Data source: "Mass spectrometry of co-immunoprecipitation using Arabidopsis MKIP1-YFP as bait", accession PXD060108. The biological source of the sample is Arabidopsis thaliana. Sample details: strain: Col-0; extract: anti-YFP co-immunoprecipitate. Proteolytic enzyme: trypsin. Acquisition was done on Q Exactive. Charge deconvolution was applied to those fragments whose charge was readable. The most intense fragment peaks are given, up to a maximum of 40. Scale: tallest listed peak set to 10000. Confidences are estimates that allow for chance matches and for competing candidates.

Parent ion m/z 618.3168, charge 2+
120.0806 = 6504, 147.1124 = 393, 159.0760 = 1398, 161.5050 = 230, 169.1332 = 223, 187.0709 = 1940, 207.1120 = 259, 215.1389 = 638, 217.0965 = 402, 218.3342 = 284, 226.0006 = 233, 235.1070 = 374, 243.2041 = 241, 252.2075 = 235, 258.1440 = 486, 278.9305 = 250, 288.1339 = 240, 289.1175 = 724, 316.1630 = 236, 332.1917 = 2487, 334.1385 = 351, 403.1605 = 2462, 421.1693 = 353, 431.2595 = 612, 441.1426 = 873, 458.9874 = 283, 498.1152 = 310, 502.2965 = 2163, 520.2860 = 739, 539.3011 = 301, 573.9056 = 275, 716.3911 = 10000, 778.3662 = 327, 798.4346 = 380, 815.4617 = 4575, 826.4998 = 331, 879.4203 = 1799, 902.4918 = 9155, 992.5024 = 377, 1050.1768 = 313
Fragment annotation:
147.1124 y1
332.1917 y3
431.2595 y4
502.2965 y5
716.3911 y7
815.4617 y8
902.4918 y9
187.0709 b2
334.1385 b3
421.1693 b4
258.1440 y2-NH3
798.4346 y8-NH3
403.1605 b4-H2O
159.0760 a2
207.1120 FS-CO internal
217.0965 FS-H2O internal
235.1070 FS internal
120.0806 Imm-F
Top hit: DAFSVVDAVGQK
Assignment confidence: high, 99%
Chemical formula: C54H86N14O19 | Calculated monoisotopic mass: 1234.6194 Da | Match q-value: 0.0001 | Order not shown by the fragments: D1-A2, V6-D7, G10-Q11